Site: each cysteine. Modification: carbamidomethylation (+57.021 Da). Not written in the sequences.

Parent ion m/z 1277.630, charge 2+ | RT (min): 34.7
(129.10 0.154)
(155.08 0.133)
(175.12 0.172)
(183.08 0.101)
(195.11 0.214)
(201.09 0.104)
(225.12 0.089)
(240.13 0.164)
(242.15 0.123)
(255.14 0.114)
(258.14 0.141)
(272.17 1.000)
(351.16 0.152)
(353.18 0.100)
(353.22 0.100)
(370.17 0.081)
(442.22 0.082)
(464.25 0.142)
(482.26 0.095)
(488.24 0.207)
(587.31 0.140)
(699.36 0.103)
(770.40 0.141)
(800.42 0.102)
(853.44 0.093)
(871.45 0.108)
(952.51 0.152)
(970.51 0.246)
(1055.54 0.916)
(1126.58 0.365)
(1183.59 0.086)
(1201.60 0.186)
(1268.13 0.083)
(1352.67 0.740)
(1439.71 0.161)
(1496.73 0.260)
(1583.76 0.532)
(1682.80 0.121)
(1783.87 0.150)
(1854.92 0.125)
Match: KELQAEATVSGSPEAPGTNVVSEPR via the M+1 peak (prob. 90%)
Modified residues: none
Chemical formula: C107H177N31O41
Share of listed intensity explained: 87%
Cleavages seen: 15 of 24
From protein: UBX domain-containing protein 6 (UBXN6, Q9BZV1)
Species: Homo sapiens
Observed mass: 2553.245 Da (M+1 peak)
Residues the ladder does not order: K1-E2, L3-E6, P13-E14, P16-T18, N19-V20, S22-E23
Explained peaks: 155.08: internal PG, 175.12: y1, 183.08: internal AE-H2O, 201.09: internal AE, 240.13: b2-H2O, 242.15: internal LQ, 255.14: y2-NH3, 258.14: b2, 272.17: y2, 353.22: b3-H2O, 370.17: internal PGTN, 482.26: b4-NH3, 488.24: y4, 587.31: y5, 699.36: b6, 770.40: b7, 800.42: y7, 853.44: b8-H2O, 871.45: b8, 952.51: b9-H2O, 970.51: b9, 1055.54: y10, 1126.58: y11, 1183.59: b12-H2O, 1201.60: b12, 1268.13: prec-H2O^2, 1352.67: y13, 1439.71: y14, 1496.73: y15, 1583.76: y16, 1783.87: y18, 1854.92: y19

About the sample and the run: Sample organism: Homo sapiens. The proteins had been digested by trypsin. Fragmentation | HCD.